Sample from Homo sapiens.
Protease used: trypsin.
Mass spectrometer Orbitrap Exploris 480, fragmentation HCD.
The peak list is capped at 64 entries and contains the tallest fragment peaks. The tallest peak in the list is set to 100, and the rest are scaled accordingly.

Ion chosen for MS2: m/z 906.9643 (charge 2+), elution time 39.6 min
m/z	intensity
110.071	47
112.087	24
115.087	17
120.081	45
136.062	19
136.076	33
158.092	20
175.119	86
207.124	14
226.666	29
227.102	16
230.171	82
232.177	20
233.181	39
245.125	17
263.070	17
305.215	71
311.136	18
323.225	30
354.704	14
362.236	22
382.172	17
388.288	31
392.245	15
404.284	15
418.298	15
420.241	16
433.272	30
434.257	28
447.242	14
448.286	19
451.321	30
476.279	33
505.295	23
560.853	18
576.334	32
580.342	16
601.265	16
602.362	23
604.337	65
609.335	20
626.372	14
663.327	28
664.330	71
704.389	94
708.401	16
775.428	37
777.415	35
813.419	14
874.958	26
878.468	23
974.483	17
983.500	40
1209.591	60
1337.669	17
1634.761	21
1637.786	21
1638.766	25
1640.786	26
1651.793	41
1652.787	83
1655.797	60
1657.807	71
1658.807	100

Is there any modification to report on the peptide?
Yes, the peptide carries a TMTpro tag on the N-terminus.

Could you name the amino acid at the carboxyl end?
R (arginine).

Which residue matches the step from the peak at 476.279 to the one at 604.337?
Measured gap 128.058 versus residue mass 128.059: a match to glutamine (Q).

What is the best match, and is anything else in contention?
[TMTpro]-GNQPEGSMVFTVSR [almost certain]

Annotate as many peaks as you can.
{"175.119": "y1", "305.215": "whole tag", "604.337": "b3", "1209.591": "y11", "120.081": "immonium F", "983.500": "y9", "476.279": "b2", "112.087": "immonium R-NH3", "362.236": "b1", "158.092": "y1-NH3", "609.335": "y5", "448.286": "a2", "245.125": "y2-NH3", "974.483": "b7", "601.265": "int(PEGSMV)", "708.401": "y6"}

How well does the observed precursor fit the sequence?
The theoretical m/z is 906.9653, which gives an error of -1.1 ppm.

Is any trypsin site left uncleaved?
Missed sites: 0.

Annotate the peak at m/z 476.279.
m/z: 476.279 | Ion: b2 | Description: the first 2 residues (GN), charge 1+